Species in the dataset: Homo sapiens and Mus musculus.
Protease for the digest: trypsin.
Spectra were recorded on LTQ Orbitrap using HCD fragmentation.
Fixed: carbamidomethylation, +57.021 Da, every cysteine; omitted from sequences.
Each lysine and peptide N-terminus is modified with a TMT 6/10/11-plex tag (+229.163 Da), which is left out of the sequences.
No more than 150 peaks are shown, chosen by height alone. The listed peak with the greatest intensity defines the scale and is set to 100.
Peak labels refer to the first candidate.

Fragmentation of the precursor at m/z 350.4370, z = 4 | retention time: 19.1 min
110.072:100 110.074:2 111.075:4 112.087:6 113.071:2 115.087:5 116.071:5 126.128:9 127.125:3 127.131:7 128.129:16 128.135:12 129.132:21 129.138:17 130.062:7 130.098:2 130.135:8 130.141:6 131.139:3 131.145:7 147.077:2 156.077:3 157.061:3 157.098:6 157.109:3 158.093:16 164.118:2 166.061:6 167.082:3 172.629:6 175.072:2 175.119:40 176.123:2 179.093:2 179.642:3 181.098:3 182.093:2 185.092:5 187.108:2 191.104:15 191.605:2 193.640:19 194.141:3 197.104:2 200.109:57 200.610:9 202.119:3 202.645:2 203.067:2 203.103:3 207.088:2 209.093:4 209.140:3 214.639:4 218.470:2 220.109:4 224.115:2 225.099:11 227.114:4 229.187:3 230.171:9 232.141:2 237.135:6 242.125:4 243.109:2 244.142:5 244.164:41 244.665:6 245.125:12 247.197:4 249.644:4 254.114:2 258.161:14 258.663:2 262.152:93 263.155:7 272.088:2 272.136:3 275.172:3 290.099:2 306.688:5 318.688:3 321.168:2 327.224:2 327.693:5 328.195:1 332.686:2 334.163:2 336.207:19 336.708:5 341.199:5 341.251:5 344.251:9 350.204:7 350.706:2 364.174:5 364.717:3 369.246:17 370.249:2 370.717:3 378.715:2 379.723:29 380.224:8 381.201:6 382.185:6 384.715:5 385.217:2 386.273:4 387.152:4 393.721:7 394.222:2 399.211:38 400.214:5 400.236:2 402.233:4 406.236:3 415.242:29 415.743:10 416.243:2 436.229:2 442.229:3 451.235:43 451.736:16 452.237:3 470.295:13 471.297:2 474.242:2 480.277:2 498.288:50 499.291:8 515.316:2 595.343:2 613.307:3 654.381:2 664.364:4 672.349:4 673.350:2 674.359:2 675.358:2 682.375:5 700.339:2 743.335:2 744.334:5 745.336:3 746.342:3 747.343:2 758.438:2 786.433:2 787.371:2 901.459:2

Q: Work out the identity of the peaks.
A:
imm(H): 110.072
imm(H) isotope: 111.075
imm(R-NH3): 112.087
reporter ion: 126.128
reporter ion: 127.125
reporter ion: 127.131
reporter ion: 128.129
reporter ion: 128.135
reporter ion: 129.132
reporter ion: 129.138
reporter ion: 130.135
reporter ion: 130.141
reporter ion: 131.139
reporter ion: 131.145
int. SS-CO: 147.077
int. SS-H2O: 157.061
int. PS-CO: 157.098
y1-H2O: 157.109
y1-NH3: 158.093
int. PS-H2O: 167.082
int. SS: 175.072
y1: 175.119
y1 isotope: 176.123
int. PS: 185.092
y3-H2O^2: 191.104
y3-H2O^2 isotope: 191.605
b1^2: 193.640
b1^2 isotope: 194.141
int. HS-CO: 197.104
y3^2: 200.109
y3^2 isotope: 200.610
int. SD: 203.067
int. HS-H2O: 207.088
int. VH-CO: 209.140
int. HS: 225.099
whole tag: 230.171
int. VH: 237.135
y2-H2O: 244.142
y2-NH3: 245.125
y4^2: 249.644
b2^2: 258.161
b2^2 isotope: 258.663
y2: 262.152
y2 isotope: 263.155
int. SSD-H2O: 272.088
int. SSD: 290.099
b3^2: 306.688
b4-H2O^2: 341.199
y3-H2O: 381.201
y3-NH3: 382.185
b5-H2O^2: 384.715
b5-H2O^2 isotope: 385.217
b1: 386.273
int. PSSD: 387.152
b5^2: 393.721
b5^2 isotope: 394.222
y3: 399.211
y3 isotope: 400.214
b6-H2O^2: 442.229
b6^2: 451.235
b6^2 isotope: 451.736
b6^2 2nd isotope: 452.237
b2-NH3: 498.288
b2-NH3 isotope: 499.291
b2: 515.316
b3-NH3: 595.343
y5: 613.307
b4-NH3: 682.375
y6: 700.339
a5: 758.438
b5: 786.433
y7: 787.371
b6: 901.459

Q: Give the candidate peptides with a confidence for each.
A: REPSSDVHSR (prob. 99%)

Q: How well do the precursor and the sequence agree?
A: m/z calculated: 350.4376. Resulting error: -1.8 ppm.